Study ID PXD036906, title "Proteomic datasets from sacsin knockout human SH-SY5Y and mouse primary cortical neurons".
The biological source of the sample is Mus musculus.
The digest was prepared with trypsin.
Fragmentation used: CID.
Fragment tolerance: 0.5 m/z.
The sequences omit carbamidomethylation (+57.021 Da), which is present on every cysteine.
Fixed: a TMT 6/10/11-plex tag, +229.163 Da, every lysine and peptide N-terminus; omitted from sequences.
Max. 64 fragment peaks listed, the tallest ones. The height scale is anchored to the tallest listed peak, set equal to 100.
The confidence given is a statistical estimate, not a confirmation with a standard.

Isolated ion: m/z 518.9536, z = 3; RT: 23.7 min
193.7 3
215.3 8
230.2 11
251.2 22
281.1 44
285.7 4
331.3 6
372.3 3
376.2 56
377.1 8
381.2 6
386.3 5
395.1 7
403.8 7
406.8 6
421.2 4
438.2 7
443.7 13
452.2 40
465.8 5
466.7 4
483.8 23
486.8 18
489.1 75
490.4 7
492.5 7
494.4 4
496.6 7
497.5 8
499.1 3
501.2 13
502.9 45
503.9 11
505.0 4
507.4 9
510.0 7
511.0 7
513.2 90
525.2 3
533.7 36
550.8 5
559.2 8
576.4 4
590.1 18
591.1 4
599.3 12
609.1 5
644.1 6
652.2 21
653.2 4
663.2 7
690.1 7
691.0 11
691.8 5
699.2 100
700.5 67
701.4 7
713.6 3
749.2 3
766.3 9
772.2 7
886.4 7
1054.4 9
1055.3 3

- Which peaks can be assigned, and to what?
  b2++ = 251.2, y1 = 376.2, y1 iso1 = 377.1, b4++ = 395.1, b5-NH3++ or b5-H2O++ = 443.7, b5++ = 452.2, y2 = 489.1, b2 = 501.2, prec-H2O+++ = 513.2, b6++ = 533.7, b7++ = 590.1, b3-NH3 = 644.1, y3 = 652.2, y3 iso1 = 653.2, y4 = 766.3, y6 = 1054.4, y6 iso1 = 1055.3

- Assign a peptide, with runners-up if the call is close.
  RDCQNYIK
Match probability: 99%

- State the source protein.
  Semaphorin-4B (Sema4b, Q62179), residues 116 to 123.

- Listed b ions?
  b2, b4, b5, b6 and b7.

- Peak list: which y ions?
  y1, y2, y3, y4 and y6.

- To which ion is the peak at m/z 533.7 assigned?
  m/z 533.7 represents b6++, namely the first 6 residues (RDCQNY), charge 2+.